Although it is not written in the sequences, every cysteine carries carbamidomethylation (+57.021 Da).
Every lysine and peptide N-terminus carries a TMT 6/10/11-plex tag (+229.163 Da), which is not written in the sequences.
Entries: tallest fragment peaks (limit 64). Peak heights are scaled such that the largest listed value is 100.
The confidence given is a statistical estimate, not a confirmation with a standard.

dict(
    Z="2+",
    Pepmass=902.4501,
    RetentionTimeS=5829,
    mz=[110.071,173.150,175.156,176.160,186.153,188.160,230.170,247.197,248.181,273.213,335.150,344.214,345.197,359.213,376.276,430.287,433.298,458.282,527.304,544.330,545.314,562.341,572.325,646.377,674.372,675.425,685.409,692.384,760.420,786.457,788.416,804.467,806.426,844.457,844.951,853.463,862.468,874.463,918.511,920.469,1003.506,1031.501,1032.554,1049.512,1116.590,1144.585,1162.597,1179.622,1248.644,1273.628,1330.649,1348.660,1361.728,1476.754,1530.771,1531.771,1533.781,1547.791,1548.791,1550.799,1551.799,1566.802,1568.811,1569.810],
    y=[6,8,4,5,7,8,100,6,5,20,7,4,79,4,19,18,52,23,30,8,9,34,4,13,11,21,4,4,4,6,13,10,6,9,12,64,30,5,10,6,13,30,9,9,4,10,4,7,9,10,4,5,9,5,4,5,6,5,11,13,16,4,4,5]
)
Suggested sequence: DLS(ph)FNNEIEGK (confidence 99%)
PTMs: phosphorylation on S3
Molecular formula: C70[13C]8H125N16[15N]2O28P
Monoisotopic mass: 1802.8857 Da
Explained intensity: 67%
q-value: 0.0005
Protein: Vacuolar protein sorting-associated protein 9, putative (PF3D7_0815800, Q8IAZ5)
Protein positions: 1269-1279
Organism: Plasmodium falciparum
Observed mass: 1802.886 Da
Annotation:
230.170	intact tag
345.197	b1
376.276	y1
430.287	a2
433.298	y2
458.282	b2
527.304	b3-H3PO4
544.330	y3-H2O
545.314	y3-NH3
562.341	y3
674.372	b4-H3PO4
675.425	y4
786.457	y5-H2O
788.416	b5-H3PO4
804.467	y5
853.463	p-H3PO4(2+)
918.511	y6
1031.501	b7-H3PO4
1032.554	y7
1144.585	b8-H3PO4
1162.597	y8-NH3
1179.622	y8
1248.644	y9-H3PO4
1273.628	b9-H3PO4
1330.649	b10-H3PO4
1361.728	y10-H3PO4

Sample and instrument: The material is from Plasmodium falciparum 3D7. Saponin-lysed schizont pellets, urea lysis, LysC/trypsin digestion, TMT10plex labelling and pooling, SMOAC (TiO2 then Fe-NTA) phosphopeptide enrichment, basic reversed-phase fractionation; Orbitrap Eclipse with HCD MS2 or SPS-MS3 acquisition. The sample: strain: 3D7 DiCre PP7-HA:loxP; material: schizonts (saponin-lysed parasite pellet); medium: RPMI 1640 with Albumax II in human erythrocytes; extract: SMOAC phosphopeptide enrichment, basic reversed-phase fractionation; tmt channels: vehicle (DMSO) vs rapamycin-induced PP7 disruption, 5 each; fraction: fraction 4. Enzyme used for proteolysis: trypsin. These are HCD spectra acquired on Orbitrap Eclipse.